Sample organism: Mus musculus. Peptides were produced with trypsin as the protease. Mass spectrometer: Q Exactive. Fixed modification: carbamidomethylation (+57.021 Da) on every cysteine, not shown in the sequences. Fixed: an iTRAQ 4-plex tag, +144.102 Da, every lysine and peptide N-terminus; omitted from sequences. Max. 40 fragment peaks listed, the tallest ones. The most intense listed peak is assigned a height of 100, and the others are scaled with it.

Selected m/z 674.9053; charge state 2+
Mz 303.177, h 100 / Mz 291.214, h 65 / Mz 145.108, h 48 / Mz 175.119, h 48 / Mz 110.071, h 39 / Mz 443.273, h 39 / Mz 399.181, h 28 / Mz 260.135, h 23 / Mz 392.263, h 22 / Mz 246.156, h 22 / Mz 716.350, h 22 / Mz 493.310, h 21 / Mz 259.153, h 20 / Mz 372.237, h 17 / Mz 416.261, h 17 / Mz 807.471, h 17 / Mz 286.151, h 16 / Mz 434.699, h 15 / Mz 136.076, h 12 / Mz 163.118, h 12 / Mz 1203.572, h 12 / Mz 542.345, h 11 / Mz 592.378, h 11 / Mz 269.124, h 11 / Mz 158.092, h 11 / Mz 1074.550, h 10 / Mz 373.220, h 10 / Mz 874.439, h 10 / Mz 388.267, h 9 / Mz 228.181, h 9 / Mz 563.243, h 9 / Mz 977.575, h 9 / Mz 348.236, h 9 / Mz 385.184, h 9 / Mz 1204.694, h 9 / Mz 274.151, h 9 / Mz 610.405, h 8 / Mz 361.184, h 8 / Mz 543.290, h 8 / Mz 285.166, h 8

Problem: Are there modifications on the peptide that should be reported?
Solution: No, none to report.

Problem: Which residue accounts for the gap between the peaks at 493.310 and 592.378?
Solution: They sit 99.068 apart, and that matches valine (V) (residue mass 99.068).

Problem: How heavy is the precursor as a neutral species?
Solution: 1347.796 Da, which is the difference m/z − 1.00728 multiplied by 2.

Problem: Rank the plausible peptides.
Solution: {"NLAVSQVTTK": 0.99}

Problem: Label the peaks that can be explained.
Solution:
- y1 +K, 291.214
- y2 +T, 392.263
- y3 +T, 493.310
- y4 +V, 592.378
- y6 +SQ, 807.471
- y8 +AV, 977.575
- b1 +N, 259.153
- b2 +L, 372.237
- b3 +A, 443.273
- b4 +V, 542.345
- intact tag, 145.108

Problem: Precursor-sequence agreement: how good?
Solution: The computed m/z is 674.9056; the error is therefore -0.4 ppm.

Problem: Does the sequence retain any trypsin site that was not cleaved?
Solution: None present.

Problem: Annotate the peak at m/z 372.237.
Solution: Assignment for m/z 372.237: b2, i.e. the first 2 residues (NL), charge 1+.